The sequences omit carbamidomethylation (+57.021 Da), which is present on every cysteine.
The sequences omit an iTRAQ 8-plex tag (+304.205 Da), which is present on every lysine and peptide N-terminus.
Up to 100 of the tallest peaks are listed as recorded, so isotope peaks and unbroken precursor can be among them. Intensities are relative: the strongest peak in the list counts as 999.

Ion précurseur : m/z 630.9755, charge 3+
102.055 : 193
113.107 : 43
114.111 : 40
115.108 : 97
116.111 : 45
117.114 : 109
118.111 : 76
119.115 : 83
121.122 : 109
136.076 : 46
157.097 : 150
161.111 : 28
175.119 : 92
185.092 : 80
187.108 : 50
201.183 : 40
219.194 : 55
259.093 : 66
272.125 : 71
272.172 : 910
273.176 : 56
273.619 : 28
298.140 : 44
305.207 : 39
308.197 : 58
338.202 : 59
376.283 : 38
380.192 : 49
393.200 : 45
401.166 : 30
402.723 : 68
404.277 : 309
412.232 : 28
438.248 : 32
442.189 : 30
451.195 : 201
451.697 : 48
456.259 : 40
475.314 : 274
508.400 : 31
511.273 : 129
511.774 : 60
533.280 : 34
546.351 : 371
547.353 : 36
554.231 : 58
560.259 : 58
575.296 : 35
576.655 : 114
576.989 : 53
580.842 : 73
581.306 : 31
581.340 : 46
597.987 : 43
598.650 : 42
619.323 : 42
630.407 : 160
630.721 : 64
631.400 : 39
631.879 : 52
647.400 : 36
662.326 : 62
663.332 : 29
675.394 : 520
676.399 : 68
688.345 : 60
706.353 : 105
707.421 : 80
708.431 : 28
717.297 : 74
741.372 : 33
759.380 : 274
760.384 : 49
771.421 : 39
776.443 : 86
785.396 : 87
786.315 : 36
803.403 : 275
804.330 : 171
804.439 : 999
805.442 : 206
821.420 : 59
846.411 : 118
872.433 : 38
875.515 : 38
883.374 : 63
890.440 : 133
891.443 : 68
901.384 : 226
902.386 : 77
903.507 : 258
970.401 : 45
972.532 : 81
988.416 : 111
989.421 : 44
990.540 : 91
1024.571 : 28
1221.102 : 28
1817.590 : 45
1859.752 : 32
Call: VAAEEVSPSYTT(ph)PR - 90%; else VAAEEVSPSYT(ph)TPR - 5%
Mods: phosphorylation on T12
Elemental formula: C72[13C]7H128N20[15N]O30P
Calculated mass: 1889.9079 Da
Precursor mass error: -1.7 ppm
Intensity explained: 74%
Cleavages seen: 12 of 13
Observed mass: 1889.905 Da
Assigned peaks under the best match:
  102.055 Imm-E
  113.107 tag reporter
  114.111 tag reporter
  115.108 tag reporter
  116.111 tag reporter
  117.114 tag reporter
  118.111 tag reporter
  119.115 tag reporter
  121.122 tag reporter
  136.076 Imm-Y
  157.097 SP-28 internal
  175.119 y1
  185.092 SP internal
  187.108 VS internal
  259.093 EE internal
  272.125 AAE internal
  272.172 y2
  273.176 y2 iso1
  305.207 tag ion
  376.283 a1
  401.166 AAEE internal
  404.277 b1
  442.189 y7-18^2
  451.195 y7^2
  451.697 y7^2 iso1
  456.259 y4-98
  475.314 b2
  546.351 b3
  547.353 b3 iso1
  554.231 y4
  619.323 y5-98
  647.400 a4
  675.394 b4
  676.399 b4 iso1
  706.353 y6-98
  717.297 y5
  776.443 a5
  786.315 y6-18
  803.403 y7-98
  804.330 y6
  804.439 b5
  805.442 b5 iso1
  875.515 a6
  883.374 y7-18
  890.440 y8-98
  891.443 y8-98 iso1
  901.384 y7
  902.386 y7 iso1
  903.507 b6
  970.401 y8-18
  972.532 b7-18
  988.416 y8
  989.421 y8 iso1
  990.540 b7

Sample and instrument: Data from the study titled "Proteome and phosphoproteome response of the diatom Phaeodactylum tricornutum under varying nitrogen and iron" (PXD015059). The sample originates from Phaeodactylum tricornutum. Sample conditions: material: cells; fraction: fraction 2. Acquisition instrument: LTQ Orbitrap Velos.